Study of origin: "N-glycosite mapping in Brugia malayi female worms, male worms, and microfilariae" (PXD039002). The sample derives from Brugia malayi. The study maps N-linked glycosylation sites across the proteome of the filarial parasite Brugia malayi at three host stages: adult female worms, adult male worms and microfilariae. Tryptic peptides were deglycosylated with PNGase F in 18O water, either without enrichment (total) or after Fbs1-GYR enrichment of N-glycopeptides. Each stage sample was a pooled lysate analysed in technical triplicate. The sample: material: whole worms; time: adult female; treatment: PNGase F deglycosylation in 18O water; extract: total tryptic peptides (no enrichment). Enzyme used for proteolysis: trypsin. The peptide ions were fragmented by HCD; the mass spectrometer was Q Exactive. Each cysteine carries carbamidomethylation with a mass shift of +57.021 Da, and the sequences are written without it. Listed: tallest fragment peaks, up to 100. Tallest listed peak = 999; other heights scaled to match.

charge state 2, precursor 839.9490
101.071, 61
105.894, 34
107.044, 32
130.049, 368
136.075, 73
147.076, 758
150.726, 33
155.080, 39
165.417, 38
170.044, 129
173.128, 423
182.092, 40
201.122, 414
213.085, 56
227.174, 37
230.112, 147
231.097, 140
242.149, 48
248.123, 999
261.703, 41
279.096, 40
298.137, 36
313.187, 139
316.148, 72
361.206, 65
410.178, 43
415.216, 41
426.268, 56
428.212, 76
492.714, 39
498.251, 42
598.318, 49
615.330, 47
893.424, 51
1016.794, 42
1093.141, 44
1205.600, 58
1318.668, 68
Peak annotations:
y(1)	147.076
y(2)	248.123
y(3)	361.206
b(2)	201.122
b(4)	415.216
b(6)	615.330
b(8)	893.424
b(11)	1205.600
y(1)-NH3	130.049
y(2)-H2O	230.112
y(2)-NH3	231.097
a(2)	173.128
int LI	227.174
int IQ	242.149
int YD	279.096
int DSL-H2O	298.137
int IQA	313.187
int DSL	316.148
int IQAL	426.268
int DIQA	428.212
immonium Q	101.071
immonium Y	136.075
Likeliest peptide: SLVDSLYDIQALITQ [98%]
Mods: none; Precursor mass error: +0.6 ppm; Intensity explained: 84%; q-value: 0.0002; Protein: Choline O-acetyltransferase (bma-cha-1, A0A0H5SEW5)